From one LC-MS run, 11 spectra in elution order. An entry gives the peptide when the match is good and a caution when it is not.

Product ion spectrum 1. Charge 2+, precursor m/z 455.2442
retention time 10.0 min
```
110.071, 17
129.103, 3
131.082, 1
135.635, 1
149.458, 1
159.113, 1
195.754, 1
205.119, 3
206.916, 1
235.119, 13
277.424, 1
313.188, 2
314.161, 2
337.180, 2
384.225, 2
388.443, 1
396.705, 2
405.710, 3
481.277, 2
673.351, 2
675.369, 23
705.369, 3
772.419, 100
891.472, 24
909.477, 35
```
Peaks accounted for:
ion	m/z
y2	205.119
y7	675.369
y8	772.419
b2	235.119
b7	705.369
b8^2+	396.705
b3-18	314.161
p	909.477
internal PSK	313.188
internal PSKA	384.225
internal PPSKA	481.277
H immonium	110.071
Plausible peptides:
1. HPPSKASSV	85%
PTMs: none
Monoisotopic mass: 908.4716 Da
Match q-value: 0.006
Protein: Uncharacterized protein KIAA1671 (KIAA1671, Q9BY89)
Protein's organism: Homo sapiens
Stretches of unproven order: P3-S7

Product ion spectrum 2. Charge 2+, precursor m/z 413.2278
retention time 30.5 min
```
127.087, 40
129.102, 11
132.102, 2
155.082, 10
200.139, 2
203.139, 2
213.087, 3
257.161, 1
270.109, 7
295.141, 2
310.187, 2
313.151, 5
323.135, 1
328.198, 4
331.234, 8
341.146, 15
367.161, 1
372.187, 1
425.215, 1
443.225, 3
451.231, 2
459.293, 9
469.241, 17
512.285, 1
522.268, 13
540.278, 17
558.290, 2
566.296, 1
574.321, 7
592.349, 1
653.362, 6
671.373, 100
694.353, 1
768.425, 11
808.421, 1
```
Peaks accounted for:
ion	m/z
y1	132.102
y2	203.139
y3	331.234
y5	459.293
y6	574.321
y7	671.373
y8	768.425
b2	155.082
b4	367.161
b8	694.353
y7-18	653.362
a2	127.087
internal AK	200.139
internal PD	213.087
internal GAK	257.161
internal PDG	270.109
internal GAKA	328.198
internal PDGA	341.146
internal DGAK	372.187
internal PDGAK	469.241
internal PDGAKA	540.278
internal PPDGAK	566.296
Plausible peptides:
1. GPPDGAKAL	99%
PTMs: none
Monoisotopic mass: 824.4392 Da
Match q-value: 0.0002
Protein: Transcription factor Sp6 (SP6, Q3SY56)
Protein's organism: Homo sapiens
Stretches of unproven order: G5-A6

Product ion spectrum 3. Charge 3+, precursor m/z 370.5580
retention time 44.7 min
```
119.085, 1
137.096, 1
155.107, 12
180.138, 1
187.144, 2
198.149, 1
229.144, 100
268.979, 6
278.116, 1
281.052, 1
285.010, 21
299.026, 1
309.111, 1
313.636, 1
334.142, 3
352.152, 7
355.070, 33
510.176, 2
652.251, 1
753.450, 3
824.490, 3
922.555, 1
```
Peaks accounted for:
ion	m/z
y6	753.450
y7	824.490
Plausible peptides:
1. ATLAYTKLTK	60%

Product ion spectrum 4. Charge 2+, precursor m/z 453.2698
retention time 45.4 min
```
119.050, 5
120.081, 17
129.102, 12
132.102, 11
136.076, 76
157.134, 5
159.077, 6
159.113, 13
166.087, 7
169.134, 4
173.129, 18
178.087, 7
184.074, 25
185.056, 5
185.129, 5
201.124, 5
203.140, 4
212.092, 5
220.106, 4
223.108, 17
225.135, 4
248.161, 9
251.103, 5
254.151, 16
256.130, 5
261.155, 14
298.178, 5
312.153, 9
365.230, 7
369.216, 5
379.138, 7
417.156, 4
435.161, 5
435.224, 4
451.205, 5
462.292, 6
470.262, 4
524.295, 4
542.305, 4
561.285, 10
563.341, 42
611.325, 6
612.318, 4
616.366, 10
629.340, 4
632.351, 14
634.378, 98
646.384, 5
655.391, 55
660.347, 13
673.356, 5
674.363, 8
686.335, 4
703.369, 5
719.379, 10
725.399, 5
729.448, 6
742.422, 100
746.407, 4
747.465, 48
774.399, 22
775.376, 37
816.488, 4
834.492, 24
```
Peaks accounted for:
ion	m/z
y2	248.161
y4	462.292
y5	563.341
y6	634.378
y7	747.465
y8	834.492
b2	159.077
y1-18	129.102
y6-18	616.366
y7-18	729.448
y7-18^2+	365.230
y8-18	816.488
b3-18	254.151
Plausible peptides:
1. ASLATTLTK	99%
PTMs: none
Monoisotopic mass: 904.5229 Da
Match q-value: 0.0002
Protein: Coatomer subunit beta (COPB1, P53618)
Protein's organism: Homo sapiens
Stretches of unproven order: T6-L7, T8-K9

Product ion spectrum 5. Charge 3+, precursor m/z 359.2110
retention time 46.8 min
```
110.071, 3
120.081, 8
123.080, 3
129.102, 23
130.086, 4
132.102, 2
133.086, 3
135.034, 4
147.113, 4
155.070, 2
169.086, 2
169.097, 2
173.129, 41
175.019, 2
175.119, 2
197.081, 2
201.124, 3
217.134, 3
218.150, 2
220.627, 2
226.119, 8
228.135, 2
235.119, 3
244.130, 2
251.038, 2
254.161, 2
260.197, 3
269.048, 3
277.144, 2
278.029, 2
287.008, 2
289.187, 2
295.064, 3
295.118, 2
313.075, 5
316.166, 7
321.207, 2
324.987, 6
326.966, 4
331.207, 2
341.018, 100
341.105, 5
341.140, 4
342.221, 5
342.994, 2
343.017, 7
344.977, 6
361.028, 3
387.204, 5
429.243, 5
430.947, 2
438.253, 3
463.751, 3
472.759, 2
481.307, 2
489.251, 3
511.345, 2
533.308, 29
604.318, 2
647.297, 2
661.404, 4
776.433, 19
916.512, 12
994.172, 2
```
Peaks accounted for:
ion	m/z
y1	147.113
y2	218.150
y3	289.187
y5	533.308
y6	661.404
y6^2+	331.207
y7	776.433
y8^2+	438.253
b2	201.124
y1-18	129.102
y1-17	130.086
y8-18^2+	429.243
a2	173.129
internal PFA	316.166
internal PFAA	387.204
F immonium	120.081
Plausible peptides:
1. SLVDKPFAAK	99%
PTMs: none
Monoisotopic mass: 1074.6073 Da
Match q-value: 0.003
Protein: Four and a half LIM domains protein 2 (FHL2, Q14192)
Protein's organism: Homo sapiens
Stretches of unproven order: S1-L2, P6-F7

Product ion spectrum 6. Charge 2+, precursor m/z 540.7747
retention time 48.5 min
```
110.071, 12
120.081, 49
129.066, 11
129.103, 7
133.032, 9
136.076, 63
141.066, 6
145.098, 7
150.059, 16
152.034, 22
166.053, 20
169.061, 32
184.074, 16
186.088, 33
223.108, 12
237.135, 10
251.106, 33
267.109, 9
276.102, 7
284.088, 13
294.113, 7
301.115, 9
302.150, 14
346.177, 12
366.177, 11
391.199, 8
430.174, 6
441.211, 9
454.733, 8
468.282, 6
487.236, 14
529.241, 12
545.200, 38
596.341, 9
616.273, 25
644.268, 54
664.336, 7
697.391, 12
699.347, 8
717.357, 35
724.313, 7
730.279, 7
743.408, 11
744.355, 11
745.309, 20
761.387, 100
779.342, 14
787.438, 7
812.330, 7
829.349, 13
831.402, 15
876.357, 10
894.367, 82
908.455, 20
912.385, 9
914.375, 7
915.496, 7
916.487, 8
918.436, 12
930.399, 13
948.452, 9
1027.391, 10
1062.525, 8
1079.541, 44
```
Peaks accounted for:
ion	m/z
y1	166.053
y2	294.113
y5	664.336
y6	761.387
y7	908.455
y7^2+	454.733
b7	787.438
b8	915.496
y2-18	276.102
y6-64	697.391
y6-17	744.355
b3-18	302.150
a2	145.098
internal TFP	346.177
internal PKEI	468.282
internal PKEIQ	596.341
F immonium	120.081
Plausible peptides:
1. ATFPKEIQM[Oxidation]	99%
PTMs: oxidation on M9
Monoisotopic mass: 1079.5321 Da
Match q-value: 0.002
Stretches of unproven order: A1-T2, K5-I7
Apparently also in the isolation window: GQDYEHVTM (2+, m/z 540.23): y1 150.059, b2 186.088, y2 251.106, b3 301.115, y4 487.236, y5 616.273, b6 730.279, y6 779.342, b7 829.349, y7 894.367, b8 930.399

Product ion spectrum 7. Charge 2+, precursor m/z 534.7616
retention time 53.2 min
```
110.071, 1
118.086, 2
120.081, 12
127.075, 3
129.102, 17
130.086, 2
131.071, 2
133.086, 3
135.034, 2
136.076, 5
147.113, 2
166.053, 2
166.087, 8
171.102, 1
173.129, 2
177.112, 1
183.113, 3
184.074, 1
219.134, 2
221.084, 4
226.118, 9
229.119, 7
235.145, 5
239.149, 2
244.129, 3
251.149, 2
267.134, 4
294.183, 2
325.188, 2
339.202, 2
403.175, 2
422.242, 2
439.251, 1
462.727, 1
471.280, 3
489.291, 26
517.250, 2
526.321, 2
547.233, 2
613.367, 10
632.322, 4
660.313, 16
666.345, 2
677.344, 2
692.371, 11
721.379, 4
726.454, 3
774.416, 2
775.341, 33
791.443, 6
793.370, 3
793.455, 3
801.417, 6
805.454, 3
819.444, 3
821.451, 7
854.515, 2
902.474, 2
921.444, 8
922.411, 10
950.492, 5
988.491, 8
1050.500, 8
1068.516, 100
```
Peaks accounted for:
ion	m/z
y1	166.087
y2	294.183
y6	666.345
b3	403.175
b5	547.233
b6	660.313
b7	775.341
a6	632.322
p	1068.516
F immonium	120.081
Plausible peptides:
1. RMDSGLDKF	75%

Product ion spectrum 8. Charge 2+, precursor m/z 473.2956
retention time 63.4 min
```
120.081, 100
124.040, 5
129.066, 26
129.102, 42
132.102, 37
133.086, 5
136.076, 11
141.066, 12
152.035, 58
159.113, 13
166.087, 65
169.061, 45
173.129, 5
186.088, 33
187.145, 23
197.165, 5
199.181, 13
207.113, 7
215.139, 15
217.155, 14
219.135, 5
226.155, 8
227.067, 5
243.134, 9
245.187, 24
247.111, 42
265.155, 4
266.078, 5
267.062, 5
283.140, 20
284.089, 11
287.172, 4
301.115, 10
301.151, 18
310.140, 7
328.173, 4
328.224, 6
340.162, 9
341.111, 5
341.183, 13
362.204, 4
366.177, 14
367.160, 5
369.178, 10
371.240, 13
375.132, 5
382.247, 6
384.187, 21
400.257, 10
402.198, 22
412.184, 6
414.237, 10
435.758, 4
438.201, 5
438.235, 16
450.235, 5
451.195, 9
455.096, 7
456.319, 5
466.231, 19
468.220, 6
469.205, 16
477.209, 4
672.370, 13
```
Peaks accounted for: no ion series assigned
Plausible peptides: unassigned

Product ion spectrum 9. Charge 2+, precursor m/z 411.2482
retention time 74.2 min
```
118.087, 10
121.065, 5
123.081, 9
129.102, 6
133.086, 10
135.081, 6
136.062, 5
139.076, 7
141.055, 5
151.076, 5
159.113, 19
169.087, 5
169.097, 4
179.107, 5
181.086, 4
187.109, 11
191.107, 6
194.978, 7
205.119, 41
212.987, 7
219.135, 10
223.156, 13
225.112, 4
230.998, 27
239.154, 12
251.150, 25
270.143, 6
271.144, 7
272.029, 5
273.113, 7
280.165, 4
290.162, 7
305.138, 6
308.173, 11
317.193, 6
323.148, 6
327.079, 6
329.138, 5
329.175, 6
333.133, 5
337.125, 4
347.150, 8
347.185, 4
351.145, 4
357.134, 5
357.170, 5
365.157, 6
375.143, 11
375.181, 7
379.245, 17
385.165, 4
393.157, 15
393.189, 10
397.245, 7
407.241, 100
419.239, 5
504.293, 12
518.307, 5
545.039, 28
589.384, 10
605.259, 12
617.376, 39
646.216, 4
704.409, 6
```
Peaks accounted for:
ion	m/z
y1	118.087
y2	205.119
b2	251.150
b3	308.173
b4	407.241
b5	504.293
b6	617.376
b7	704.409
y2-18	187.109
y4-18	397.245
b3-18	290.162
a2	223.156
a4	379.245
a6	589.384
Plausible peptides:
1. HLGVPLSV	90%
PTMs: none
Monoisotopic mass: 820.4807 Da
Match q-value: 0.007
Stretches of unproven order: H1-L2

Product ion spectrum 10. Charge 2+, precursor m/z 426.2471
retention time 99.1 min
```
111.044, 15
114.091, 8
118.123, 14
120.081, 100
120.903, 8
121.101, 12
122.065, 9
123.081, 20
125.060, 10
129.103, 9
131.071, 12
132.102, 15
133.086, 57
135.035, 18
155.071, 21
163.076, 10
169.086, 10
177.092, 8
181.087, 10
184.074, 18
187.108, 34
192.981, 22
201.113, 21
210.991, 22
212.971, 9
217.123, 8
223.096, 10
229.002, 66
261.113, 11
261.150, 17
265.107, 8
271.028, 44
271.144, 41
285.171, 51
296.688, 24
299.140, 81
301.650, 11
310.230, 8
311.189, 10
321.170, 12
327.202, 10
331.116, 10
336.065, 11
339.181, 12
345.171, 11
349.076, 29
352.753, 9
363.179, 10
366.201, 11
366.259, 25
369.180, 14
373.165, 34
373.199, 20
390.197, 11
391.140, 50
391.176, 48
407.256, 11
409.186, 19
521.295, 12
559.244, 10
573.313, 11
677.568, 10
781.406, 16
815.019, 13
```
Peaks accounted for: no ion series assigned
Plausible peptides: no peptide assigned

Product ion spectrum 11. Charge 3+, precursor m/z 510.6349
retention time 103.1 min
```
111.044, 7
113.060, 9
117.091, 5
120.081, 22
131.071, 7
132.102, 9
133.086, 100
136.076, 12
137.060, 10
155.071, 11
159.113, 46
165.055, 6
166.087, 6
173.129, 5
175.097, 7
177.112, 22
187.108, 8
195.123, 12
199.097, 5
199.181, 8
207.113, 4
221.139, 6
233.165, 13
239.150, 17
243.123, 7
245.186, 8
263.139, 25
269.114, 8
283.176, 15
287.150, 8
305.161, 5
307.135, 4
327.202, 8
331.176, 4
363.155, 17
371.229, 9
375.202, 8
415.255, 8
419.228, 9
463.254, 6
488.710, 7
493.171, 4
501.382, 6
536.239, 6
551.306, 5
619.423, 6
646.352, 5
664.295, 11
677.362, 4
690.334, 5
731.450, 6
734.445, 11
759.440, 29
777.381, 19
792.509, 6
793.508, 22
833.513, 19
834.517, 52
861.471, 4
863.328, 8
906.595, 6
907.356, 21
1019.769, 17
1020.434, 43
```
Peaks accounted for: no ion series assigned
Plausible peptides: not identified

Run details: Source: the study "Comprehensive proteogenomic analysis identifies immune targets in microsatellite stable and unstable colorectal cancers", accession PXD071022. Organism: Homo sapiens. Frozen tumour tissue was homogenised and lysed in CHAPS. MHC I complexes were immunoprecipitated with W6/32, eluted with acid and peptides desalted on C18 stage tips. Runs used a nanoLC Aurora 25 cm C18 column with a 106 min gradient on an Orbitrap Ascend in DDA mode. Sample conditions: material: primary tumor tissue (colon); clinical group: gastrointestinal stromal tumor; extract: HLA class I peptides (W6/32 immunoprecipitation). Digestion enzyme: none used. The peptides were measured on Orbitrap Ascend.